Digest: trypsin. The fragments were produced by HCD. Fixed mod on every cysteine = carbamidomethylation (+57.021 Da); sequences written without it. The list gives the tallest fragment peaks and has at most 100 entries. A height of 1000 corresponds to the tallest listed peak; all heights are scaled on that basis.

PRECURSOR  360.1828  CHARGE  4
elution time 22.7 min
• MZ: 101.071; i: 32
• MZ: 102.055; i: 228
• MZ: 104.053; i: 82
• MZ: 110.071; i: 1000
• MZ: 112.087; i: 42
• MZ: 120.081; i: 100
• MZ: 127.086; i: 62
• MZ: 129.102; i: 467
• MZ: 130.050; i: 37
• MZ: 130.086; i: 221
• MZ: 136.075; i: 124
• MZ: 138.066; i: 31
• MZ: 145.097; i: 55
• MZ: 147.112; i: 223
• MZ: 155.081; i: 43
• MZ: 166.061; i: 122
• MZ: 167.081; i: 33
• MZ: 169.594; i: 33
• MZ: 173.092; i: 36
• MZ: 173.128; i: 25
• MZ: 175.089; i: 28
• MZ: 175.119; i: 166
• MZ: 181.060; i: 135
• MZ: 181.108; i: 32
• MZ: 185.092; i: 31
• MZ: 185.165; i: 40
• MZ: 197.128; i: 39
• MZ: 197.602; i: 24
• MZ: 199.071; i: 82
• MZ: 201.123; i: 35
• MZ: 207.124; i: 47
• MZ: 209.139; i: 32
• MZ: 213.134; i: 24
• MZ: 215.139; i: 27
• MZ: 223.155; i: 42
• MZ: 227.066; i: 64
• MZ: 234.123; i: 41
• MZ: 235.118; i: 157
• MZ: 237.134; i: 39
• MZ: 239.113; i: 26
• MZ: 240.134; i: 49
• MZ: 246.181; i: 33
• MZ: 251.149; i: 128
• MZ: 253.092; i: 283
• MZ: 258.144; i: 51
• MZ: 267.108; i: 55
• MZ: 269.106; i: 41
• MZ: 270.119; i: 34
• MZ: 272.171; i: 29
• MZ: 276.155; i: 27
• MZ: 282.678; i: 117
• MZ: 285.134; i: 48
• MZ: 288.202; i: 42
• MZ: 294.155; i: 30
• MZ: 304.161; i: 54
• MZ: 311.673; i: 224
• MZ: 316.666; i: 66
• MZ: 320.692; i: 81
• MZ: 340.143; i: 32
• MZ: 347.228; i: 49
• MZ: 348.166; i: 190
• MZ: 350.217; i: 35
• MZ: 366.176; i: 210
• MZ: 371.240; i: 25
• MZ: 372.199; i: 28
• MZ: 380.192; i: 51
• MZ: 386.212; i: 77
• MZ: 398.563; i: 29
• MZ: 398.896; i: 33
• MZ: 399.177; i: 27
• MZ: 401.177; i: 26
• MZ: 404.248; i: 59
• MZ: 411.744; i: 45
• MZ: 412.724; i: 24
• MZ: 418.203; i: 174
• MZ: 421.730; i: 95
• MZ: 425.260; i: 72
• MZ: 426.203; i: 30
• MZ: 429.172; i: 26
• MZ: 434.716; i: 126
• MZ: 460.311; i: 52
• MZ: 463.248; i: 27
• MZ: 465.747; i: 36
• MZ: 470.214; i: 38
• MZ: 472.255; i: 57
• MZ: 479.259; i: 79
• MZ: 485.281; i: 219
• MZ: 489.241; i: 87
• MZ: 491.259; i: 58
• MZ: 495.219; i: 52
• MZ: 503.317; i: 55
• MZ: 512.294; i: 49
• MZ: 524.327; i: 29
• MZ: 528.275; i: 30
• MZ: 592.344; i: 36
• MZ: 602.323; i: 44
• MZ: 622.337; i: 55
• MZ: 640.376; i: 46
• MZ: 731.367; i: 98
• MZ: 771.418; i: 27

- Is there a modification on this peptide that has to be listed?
  None to report.

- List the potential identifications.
  1. HDLETAMHVKEK, secure

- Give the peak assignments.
  m/z 102.06: imm E
m/z 104.05: imm M
m/z 110.07: imm H
m/z 129.10: y1-H2O
m/z 130.09: y1-NH3
m/z 147.11: y1
m/z 253.09: b2
m/z 258.14: y2-H2O
m/z 276.16: y2
m/z 320.69: y5(2+)
m/z 340.14: int AMH
m/z 348.17: b3-H2O
m/z 366.18: b3
m/z 386.21: y6(2+)
m/z 404.25: y3
m/z 412.72: y7-H2O(2+)
m/z 421.73: y7(2+)
m/z 463.25: y8-H2O(2+)
m/z 472.26: y8(2+)
m/z 495.22: b4
m/z 503.32: y4
m/z 640.38: y5
m/z 771.42: y6

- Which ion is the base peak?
  The annotation at m/z 110.071 is imm H, which stands for the immonium ion of histidine.

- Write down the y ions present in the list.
  y1, y2, y3, y4, y5, y6, y7 and y8.

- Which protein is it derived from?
  CAP-Gly domain-containing linker protein 2 (CLIP2, Q9UDT6), residues 671 to 682.